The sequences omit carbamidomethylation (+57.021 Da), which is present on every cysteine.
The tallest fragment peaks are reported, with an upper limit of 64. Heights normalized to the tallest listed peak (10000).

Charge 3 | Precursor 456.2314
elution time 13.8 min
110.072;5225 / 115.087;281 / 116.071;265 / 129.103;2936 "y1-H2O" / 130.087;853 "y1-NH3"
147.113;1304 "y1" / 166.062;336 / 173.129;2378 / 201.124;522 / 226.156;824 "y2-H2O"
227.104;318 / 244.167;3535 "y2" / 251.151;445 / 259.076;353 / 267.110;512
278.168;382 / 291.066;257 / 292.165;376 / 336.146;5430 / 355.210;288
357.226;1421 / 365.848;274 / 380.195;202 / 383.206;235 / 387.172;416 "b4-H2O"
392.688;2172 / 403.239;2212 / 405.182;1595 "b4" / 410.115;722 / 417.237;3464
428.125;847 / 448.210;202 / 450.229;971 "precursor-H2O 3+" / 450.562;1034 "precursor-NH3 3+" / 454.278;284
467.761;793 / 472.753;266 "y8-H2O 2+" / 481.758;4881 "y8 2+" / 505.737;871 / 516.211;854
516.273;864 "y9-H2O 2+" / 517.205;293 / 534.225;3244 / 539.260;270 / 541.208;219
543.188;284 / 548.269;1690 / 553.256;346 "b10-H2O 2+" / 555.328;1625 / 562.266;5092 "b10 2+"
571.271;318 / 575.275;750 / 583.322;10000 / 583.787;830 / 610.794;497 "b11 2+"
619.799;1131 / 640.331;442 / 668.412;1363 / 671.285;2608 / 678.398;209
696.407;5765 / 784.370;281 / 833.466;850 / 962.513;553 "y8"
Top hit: GYPSLM[+15.9949]RSQSPK
Assignment confidence: highly likely, 90%
Runners-up: nothing close
Mods: oxidation on M6
Calculated monoisotopic mass: 1365.6711 Da
Precursor mass error: +0.9 ppm
Intensity explained: 29%
Cleavages seen: 3 of 11
Organism: Homo sapiens
Neutral mass: 1365.672 Da

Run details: Sample organism: Homo sapiens. The sample: material: sperm; extract: acid-extracted protamines, gel bands of protamine 1 and 2. Proteins were subjected to digestion with trypsin. Spectra from Orbitrap Fusion Lumos.